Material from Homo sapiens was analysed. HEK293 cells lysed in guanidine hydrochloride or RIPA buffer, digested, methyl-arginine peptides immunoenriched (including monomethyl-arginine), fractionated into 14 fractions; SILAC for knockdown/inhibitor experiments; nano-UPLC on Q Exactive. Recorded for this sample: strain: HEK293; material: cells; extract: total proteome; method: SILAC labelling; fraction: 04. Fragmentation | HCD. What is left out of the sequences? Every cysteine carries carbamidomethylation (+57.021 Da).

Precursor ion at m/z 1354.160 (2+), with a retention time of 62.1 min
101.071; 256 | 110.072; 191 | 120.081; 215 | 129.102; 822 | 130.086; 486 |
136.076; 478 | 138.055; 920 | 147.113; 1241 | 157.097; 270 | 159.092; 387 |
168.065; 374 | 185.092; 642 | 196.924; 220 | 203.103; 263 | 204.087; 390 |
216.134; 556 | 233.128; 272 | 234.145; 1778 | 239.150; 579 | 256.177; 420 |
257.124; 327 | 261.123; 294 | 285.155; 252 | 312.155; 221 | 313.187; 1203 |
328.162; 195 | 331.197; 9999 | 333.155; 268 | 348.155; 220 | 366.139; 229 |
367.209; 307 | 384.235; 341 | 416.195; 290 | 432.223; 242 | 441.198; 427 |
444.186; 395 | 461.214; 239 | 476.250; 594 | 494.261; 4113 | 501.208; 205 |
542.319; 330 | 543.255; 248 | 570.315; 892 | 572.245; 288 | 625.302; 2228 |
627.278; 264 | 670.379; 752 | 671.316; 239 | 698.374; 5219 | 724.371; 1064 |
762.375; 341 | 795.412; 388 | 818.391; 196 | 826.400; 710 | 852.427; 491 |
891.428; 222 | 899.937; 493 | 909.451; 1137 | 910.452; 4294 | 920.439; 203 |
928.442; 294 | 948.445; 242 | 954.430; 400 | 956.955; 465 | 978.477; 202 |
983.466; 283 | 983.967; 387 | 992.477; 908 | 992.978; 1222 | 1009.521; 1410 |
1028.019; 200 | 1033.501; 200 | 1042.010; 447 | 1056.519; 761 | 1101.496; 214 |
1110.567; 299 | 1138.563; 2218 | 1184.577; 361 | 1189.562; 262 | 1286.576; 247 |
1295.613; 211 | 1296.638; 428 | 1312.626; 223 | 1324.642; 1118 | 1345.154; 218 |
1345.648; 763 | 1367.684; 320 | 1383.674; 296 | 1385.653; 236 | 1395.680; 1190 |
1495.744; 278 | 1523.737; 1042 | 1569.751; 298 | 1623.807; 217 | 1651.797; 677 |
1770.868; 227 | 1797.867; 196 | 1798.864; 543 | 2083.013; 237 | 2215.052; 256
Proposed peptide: VRQWQPDVEWAQQFGGAVMYPSK
How sure: 0.99
PTMs: none
Elemental formula: C124H179N33O34S
Protein match: NADH dehydrogenase [ubiquinone] iron-sulfur protein 2, mitochondrial (NDUFS2, O75306)
Species: Homo sapiens
Precursor neutral mass: 2706.305 Da
Stretches of unproven order: V1-R2, P6-D7
Fragment matches:
m/z 331.197: y3
m/z 698.374: b5
m/z 910.452: b7
m/z 494.261: y4
m/z 625.302: y5
m/z 1138.563: b9
m/z 234.145: y2
m/z 1009.521: b8
m/z 147.113: y1
m/z 992.978: b17²⁺ iso1
m/z 313.187: y3-H2O
m/z 1395.680: b11
m/z 909.451: y9
m/z 1324.642: b10
m/z 724.371: y6
m/z 1523.737: b12
m/z 992.477: b17²⁺
m/z 570.315: b4
m/z 129.102: y1-H2O
m/z 1345.648: precursor-NH3²⁺
m/z 1056.519: y10
m/z 670.379: a5
m/z 826.400: b13²⁺
m/z 1651.797: b13
m/z 185.092: internal PS
m/z 476.250: y4-H2O
m/z 239.150: b2-NH3
m/z 216.134: y2-H2O
m/z 1798.864: b14
m/z 899.937: b14²⁺
m/z 852.427: y8
m/z 130.086: y1-NH3
m/z 136.076: immonium Y
m/z 956.955: b16²⁺
m/z 1042.010: b18²⁺
m/z 441.198: internal PDVE
m/z 256.177: b2
m/z 159.092: immonium W
m/z 983.967: b17-NH3²⁺
m/z 1184.577: y11
m/z 384.235: b3
m/z 762.375: b12²⁺
m/z 542.319: a4
m/z 257.124: internal QQ
m/z 1367.684: a11
m/z 367.209: b3-NH3
m/z 1110.567: a9
m/z 1569.751: y14
m/z 1383.674: y13
m/z 261.123: internal YP
m/z 928.442: b15²⁺
m/z 983.466: b17-H2O²⁺
m/z 1495.744: a12
m/z 233.128: internal YP-CO
m/z 157.097: internal PS-CO
m/z 333.155: internal QFG
m/z 627.278: internal PDVEW
m/z 101.071: immonium Q
m/z 285.155: internal GGAV
m/z 948.445: b16-NH3²⁺
m/z 461.214: internal QQFG
m/z 2083.013: b18
m/z 1770.868: a14
m/z 1312.626: y12
m/z 312.155: internal PDV
m/z 348.155: internal YPS
m/z 1345.154: precursor-H2O²⁺
m/z 1623.807: a13
m/z 120.081: immonium F
m/z 1295.613: y12-NH3
m/z 1033.501: b18-NH3²⁺
m/z 1797.867: y16
m/z 328.162: internal AQQ